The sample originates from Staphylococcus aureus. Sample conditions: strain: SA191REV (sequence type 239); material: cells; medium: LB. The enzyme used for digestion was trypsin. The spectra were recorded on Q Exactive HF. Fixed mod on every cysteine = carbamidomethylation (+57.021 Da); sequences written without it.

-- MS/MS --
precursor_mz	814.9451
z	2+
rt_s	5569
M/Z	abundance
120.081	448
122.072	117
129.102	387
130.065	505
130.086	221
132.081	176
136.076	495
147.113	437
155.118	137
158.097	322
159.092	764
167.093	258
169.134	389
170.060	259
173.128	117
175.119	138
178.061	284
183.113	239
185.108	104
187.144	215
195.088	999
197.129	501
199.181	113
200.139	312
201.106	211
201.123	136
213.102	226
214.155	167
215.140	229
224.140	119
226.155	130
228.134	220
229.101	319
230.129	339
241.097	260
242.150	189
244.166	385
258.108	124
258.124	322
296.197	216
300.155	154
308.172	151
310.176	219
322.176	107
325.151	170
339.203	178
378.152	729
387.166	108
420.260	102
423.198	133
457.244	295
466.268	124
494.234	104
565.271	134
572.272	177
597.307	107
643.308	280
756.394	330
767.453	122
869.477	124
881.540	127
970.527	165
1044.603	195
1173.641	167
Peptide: GHIDAAIFNLGYLPK
Assignment confidence: 99%
Other candidates: -
Mods: none; Share of listed intensity explained: 28%; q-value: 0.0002; Neutral mass: 1627.876 Da
Assigned peaks: 147.113 [y1]; 244.166 [y2]; 195.088 [b2]; 308.172 [b3]; 423.198 [b4]; 494.234 [b5]; 565.271 [b6]; 129.102 [y1-H2O]; 130.086 [y1-NH3]; 226.155 [y2-H2O]; 167.093 [a2]; 258.108 [internal DAA]; 300.155 [internal IDA]; 120.081 [imm. F]; 136.076 [imm. Y]
Probable co-eluting peptide: WAESNATIIADFYK (2+, m/z 814.90): 258.124 [b2]; 310.176 [y2]; 387.166 [b3]; 457.244 [y3]; 572.272 [y4]; 643.308 [y5]; 756.394 [y6]; 869.477 [y7]; 970.527 [y8]